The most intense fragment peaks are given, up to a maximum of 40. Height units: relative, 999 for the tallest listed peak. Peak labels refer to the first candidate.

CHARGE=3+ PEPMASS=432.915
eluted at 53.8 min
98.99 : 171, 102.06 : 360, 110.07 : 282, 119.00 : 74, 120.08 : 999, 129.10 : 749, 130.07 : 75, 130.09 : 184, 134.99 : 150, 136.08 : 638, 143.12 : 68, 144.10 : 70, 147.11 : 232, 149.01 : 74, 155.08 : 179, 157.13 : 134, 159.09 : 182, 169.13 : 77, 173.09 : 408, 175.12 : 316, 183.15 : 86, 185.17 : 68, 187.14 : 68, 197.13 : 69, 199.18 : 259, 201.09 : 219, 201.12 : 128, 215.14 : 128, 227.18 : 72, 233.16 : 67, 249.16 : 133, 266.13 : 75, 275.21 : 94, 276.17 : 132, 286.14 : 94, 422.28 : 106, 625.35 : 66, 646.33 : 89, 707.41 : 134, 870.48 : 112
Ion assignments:
m/z 147.11: y1 +K
m/z 275.21: y2 +K
m/z 422.28: y3 +F
m/z 707.41: y6 +GEV
m/z 870.48: y7 +Y
m/z 201.09: b2 +AE
m/z 129.10: y1-H2O
m/z 130.09: y1-NH3
m/z 173.09: a2
m/z 199.18: IL-CO internal
m/z 227.18: IL internal
m/z 276.17: FK internal
m/z 286.14: GEV internal
m/z 102.06: imm. E
m/z 120.08: imm. F
m/z 136.08: imm. Y
Best candidate: AEILYGEVFKK
Match confidence: 99%
Modifications: none
Formula: C62H97N13O17
Calculated mass: 1295.7125 Da
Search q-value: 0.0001
From protein: Putative assembly protein (KsCSTR_37230, Q1Q6A1)
Location: 421-431
Taxon: Kuenenia stuttgartiensis
Measured neutral mass: 1295.723 Da
Residues whose order the peaks leave open: A1-E2, G6-V8

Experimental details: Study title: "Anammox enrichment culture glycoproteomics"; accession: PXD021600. Organisms in this study: Candidatus Kuenenia stuttgartensis and Candidatus Brocadia sapporoensis. The study characterises the surface-layer protein glycosylation of anammox bacteria, mainly Ca. Kuenenia stuttgartiensis, using a new untargeted glycoproteomics approach that bins glycan masses from high-resolution shotgun proteomics data. Enrichment culture biomass and a gel-isolated putative surface-layer protein of Ca. Brocadia sapporoensis were analysed. The sample: material: enrichment culture biomass. The sample was digested using trypsin. MS instrument: Q Exactive | fragmentation: HCD.